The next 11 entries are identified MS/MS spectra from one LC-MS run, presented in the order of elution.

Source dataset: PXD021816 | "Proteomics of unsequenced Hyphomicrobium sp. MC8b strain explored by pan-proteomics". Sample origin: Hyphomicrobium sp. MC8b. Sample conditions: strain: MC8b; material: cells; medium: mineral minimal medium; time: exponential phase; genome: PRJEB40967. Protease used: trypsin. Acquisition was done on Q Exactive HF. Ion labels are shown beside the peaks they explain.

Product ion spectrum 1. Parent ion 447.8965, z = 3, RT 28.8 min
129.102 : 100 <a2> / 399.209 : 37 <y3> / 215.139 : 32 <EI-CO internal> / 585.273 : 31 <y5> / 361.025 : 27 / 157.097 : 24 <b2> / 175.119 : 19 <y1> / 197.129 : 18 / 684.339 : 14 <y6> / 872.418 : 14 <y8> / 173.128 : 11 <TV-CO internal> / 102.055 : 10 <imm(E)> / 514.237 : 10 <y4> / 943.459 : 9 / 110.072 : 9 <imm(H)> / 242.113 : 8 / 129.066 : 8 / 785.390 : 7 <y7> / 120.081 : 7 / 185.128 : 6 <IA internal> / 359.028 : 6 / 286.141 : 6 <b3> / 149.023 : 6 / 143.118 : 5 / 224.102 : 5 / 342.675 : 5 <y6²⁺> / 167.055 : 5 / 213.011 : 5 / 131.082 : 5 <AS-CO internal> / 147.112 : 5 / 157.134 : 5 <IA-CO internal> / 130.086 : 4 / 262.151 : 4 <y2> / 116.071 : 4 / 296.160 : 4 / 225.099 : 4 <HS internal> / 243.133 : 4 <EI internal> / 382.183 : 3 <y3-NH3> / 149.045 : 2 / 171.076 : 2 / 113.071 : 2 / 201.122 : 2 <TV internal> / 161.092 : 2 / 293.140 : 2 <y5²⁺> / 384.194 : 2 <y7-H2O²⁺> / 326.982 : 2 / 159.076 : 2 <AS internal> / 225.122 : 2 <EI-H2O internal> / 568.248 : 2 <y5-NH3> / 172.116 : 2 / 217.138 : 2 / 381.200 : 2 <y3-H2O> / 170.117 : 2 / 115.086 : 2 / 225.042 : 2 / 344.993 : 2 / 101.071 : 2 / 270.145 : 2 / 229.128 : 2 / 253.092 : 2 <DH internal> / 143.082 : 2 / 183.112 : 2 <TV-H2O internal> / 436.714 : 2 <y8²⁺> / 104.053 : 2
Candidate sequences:
1. GVEIASTVADHSR (prob. 0.99)
Modified residues: none; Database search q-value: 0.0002

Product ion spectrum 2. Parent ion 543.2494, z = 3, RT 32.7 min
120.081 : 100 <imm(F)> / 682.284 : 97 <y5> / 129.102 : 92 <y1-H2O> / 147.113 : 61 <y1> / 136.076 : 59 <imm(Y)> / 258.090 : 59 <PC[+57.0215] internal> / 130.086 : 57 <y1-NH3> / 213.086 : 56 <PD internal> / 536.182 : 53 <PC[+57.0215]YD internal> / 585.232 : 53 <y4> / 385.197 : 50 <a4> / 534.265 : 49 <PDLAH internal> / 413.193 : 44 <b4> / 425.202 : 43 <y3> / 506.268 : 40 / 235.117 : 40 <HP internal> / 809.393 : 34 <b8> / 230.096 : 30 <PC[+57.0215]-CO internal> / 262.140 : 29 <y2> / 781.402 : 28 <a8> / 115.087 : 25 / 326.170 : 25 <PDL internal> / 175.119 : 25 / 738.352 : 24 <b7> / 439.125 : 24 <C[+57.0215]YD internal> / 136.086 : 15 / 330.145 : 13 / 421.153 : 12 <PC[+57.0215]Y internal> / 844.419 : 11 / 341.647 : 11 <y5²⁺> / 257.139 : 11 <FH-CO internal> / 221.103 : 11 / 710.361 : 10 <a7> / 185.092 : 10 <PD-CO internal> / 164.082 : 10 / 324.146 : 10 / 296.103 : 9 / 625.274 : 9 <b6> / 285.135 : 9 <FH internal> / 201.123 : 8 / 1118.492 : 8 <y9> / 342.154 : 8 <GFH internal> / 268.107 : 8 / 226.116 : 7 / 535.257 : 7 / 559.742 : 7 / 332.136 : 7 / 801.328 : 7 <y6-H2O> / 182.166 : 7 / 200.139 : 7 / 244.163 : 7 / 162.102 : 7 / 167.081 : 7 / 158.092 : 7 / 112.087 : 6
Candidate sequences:
1. AGFHPDLAHPC[+57.0215]YDK (prob. 0.99)
Modified residues: carbamidomethylation on C11; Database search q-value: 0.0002

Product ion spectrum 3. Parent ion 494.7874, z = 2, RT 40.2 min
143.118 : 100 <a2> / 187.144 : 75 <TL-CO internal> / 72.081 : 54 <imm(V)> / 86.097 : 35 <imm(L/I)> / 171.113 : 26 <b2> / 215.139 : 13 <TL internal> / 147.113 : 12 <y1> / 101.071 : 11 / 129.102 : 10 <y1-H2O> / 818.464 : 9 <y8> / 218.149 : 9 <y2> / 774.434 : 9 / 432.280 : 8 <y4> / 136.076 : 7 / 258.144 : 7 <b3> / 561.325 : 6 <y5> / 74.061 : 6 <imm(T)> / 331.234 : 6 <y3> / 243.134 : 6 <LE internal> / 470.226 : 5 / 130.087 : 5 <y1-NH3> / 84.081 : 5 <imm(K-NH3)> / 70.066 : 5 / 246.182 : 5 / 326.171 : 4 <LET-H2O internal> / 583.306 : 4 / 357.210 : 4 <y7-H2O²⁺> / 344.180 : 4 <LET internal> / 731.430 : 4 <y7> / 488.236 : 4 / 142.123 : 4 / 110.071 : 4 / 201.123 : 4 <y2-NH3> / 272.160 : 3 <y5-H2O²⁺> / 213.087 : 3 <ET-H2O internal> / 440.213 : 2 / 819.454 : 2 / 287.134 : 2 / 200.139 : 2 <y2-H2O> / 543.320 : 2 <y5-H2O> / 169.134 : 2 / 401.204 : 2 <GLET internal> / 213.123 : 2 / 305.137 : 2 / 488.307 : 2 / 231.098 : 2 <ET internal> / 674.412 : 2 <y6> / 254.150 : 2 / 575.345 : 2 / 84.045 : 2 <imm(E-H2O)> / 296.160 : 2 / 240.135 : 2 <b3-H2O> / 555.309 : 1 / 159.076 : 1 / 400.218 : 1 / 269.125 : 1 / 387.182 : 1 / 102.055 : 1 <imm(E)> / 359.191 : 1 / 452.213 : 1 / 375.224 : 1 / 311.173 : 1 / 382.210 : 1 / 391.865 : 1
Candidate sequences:
1. AVSGLETLAK (prob. 0.99)
Modified residues: none; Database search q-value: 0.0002

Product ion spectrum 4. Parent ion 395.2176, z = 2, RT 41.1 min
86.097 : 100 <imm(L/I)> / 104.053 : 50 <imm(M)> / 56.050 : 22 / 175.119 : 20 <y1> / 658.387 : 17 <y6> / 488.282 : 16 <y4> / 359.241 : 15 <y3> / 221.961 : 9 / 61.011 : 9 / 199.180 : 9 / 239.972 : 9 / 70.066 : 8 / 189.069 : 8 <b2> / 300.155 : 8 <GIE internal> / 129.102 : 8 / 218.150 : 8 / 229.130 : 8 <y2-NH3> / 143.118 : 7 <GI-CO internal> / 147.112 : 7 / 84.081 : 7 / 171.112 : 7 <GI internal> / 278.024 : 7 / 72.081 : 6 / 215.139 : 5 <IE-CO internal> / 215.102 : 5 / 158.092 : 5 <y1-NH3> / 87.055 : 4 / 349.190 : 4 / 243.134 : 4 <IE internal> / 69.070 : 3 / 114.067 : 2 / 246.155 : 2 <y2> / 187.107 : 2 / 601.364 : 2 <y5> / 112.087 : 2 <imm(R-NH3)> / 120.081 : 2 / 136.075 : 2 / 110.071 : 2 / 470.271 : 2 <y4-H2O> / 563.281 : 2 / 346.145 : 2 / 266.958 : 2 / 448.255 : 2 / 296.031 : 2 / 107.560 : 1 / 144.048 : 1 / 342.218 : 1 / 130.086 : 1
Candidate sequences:
1. MGIELAR (prob. 0.99)
Modified residues: none; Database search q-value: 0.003

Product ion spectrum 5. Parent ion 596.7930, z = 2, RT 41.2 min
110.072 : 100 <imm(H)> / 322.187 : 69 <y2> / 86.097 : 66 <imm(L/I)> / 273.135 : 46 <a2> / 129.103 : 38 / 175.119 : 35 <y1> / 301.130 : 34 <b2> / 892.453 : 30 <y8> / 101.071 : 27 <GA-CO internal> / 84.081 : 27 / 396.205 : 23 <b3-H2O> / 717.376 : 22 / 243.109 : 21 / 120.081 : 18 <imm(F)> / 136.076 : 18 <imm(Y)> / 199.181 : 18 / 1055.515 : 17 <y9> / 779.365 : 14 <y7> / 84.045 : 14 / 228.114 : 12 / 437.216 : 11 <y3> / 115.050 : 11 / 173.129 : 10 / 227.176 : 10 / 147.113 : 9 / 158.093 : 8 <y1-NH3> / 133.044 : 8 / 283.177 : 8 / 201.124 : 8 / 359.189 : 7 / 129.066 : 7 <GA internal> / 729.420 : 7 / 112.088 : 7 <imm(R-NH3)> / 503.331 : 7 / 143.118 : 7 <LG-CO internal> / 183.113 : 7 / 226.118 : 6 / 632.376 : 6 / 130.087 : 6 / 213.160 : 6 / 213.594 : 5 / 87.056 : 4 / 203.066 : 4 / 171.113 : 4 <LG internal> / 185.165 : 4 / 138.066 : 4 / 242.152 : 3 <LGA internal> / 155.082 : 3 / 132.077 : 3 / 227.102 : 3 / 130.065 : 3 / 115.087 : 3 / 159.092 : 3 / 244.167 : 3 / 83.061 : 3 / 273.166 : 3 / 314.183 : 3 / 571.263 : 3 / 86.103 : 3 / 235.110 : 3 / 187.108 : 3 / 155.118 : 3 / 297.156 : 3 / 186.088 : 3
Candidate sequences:
1. HYLGAVDDFR (prob. 0.98)
Modified residues: none; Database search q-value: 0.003

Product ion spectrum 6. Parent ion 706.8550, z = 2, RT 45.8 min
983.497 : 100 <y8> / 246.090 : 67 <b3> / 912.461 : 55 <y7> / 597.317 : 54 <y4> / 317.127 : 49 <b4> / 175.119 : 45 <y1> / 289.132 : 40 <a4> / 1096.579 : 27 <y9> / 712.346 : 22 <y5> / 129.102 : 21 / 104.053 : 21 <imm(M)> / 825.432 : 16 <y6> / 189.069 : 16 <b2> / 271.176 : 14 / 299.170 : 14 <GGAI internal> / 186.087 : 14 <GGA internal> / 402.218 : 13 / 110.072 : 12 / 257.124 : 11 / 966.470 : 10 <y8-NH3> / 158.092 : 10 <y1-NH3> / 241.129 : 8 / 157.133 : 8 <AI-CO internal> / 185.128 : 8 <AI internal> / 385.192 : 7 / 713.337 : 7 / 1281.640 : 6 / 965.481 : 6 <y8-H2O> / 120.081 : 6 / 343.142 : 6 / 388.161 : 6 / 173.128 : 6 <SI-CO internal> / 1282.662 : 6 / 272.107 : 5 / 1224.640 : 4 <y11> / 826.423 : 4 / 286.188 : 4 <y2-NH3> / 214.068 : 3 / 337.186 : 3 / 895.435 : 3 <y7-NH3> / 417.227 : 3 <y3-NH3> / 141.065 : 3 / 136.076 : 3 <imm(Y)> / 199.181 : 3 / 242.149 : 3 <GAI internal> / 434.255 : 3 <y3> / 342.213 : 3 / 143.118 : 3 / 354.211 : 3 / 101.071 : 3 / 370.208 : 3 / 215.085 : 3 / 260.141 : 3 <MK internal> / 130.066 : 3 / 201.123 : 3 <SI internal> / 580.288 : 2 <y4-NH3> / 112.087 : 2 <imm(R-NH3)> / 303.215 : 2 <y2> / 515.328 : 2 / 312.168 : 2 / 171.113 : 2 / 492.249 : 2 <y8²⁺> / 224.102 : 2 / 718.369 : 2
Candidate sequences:
1. MGGAIASIDYMKR (prob. 0.99)
Modified residues: none; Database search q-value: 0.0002

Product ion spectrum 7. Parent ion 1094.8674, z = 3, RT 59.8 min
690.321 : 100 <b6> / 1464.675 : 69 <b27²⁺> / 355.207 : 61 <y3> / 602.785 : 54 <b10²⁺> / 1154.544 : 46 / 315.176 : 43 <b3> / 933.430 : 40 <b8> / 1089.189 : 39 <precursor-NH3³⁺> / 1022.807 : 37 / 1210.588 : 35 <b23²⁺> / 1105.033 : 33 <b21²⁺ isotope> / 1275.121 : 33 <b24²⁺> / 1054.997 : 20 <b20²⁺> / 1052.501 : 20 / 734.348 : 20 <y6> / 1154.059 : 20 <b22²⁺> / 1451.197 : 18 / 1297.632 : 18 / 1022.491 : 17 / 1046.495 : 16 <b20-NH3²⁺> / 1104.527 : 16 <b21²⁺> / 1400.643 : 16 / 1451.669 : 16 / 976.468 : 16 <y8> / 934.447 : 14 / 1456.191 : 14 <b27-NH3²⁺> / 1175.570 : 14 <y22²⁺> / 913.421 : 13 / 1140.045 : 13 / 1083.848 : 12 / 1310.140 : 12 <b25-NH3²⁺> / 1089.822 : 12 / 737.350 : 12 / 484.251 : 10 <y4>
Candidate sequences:
1. ASRPYDKDRDGFVMGEGAGVVVLESYEHAK (prob. 0.90)
Modified residues: none; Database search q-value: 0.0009

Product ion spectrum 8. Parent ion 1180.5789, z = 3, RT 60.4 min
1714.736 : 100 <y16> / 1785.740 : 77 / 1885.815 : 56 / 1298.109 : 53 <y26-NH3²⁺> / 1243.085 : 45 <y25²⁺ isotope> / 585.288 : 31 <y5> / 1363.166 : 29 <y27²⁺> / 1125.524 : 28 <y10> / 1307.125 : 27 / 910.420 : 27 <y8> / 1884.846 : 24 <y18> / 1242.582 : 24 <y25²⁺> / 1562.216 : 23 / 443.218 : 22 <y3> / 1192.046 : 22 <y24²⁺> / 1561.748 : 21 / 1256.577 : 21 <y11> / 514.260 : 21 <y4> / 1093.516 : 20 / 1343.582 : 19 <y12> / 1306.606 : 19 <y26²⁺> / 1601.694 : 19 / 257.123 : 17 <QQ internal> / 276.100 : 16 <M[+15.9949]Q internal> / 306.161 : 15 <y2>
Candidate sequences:
1. AVALGM[+15.9949]QQIQTGAASIVVAGGQESMSQSTHAAHMR (prob. 0.90)
Modified residues: oxidation on M6; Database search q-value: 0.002

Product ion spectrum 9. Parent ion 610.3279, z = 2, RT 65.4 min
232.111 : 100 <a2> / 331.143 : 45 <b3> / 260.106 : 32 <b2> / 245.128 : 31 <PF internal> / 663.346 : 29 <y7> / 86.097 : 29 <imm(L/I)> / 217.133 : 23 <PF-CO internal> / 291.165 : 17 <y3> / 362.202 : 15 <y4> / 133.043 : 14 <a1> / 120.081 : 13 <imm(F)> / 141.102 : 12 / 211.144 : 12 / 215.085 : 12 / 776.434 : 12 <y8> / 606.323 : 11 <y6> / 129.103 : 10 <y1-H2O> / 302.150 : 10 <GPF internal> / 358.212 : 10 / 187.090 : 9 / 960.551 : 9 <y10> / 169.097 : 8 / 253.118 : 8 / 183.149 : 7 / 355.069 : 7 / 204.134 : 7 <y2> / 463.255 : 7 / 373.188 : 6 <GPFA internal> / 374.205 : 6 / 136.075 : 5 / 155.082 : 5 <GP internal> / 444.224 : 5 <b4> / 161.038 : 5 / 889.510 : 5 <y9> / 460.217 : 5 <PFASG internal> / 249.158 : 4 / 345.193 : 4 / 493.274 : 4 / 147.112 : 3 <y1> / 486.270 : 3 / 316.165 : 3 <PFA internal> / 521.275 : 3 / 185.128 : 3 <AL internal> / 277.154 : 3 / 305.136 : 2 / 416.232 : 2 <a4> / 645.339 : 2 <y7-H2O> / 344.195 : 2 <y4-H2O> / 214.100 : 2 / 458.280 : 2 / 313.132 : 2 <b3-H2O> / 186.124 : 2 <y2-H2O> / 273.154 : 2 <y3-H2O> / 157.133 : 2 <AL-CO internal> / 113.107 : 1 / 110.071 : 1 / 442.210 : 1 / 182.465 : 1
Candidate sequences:
1. C[+57.0215]VALIGPFASGK (prob. 0.99)
Modified residues: carbamidomethylation on C1; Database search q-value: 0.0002

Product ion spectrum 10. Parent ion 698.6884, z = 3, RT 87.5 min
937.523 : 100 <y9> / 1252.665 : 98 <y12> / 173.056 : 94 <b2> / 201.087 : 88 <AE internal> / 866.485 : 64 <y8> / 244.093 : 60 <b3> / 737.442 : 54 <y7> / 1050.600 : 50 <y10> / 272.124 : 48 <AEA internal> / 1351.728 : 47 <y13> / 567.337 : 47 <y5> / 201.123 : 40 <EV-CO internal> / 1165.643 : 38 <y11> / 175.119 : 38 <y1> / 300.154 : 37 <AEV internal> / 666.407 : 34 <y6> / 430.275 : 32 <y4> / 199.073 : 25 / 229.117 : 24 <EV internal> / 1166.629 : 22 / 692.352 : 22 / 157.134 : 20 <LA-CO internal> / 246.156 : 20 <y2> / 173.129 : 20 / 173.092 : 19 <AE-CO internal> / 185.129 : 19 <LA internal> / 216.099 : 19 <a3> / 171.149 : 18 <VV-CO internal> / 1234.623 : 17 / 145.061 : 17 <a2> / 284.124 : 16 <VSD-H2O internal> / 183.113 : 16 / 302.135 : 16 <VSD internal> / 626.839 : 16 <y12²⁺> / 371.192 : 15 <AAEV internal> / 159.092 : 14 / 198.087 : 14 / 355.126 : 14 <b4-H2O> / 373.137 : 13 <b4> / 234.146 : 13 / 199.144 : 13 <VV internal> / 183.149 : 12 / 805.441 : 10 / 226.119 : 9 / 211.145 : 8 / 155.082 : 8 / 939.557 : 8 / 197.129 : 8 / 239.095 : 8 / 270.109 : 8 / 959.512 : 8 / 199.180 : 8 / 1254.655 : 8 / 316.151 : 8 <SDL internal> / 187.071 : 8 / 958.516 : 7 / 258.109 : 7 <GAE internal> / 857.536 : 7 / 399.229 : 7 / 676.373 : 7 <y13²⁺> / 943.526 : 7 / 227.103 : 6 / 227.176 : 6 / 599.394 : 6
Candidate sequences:
1. DGAEAAEVVSDLAEAVHAIAR (prob. 0.99)
Modified residues: none; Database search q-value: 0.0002

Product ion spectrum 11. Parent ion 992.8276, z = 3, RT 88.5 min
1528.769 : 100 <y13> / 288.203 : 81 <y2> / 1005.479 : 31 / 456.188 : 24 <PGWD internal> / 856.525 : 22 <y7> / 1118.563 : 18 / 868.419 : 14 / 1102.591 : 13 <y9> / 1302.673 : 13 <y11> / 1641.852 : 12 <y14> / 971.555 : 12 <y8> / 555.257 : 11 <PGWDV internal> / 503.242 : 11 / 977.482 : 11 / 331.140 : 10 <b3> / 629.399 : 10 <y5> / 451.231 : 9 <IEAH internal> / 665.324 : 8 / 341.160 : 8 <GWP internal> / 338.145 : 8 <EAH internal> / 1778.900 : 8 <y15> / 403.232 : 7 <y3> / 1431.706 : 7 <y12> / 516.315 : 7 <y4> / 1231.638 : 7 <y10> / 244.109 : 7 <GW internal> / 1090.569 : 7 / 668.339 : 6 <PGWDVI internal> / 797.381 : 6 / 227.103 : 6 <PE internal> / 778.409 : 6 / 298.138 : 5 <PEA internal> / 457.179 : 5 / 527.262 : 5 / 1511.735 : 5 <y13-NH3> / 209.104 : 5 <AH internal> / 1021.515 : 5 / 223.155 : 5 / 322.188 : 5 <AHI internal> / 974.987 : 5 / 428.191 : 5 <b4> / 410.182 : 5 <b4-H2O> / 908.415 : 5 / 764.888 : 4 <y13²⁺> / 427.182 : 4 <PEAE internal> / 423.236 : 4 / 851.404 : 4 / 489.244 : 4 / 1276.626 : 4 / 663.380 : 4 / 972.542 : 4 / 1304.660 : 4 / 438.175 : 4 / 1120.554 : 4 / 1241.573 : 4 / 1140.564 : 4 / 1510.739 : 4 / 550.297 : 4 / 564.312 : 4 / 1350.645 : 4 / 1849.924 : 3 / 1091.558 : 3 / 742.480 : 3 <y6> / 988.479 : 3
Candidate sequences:
1. SGWPGWDVIEAHIPEAEMDNLIIDLR (prob. 0.99)
Modified residues: none; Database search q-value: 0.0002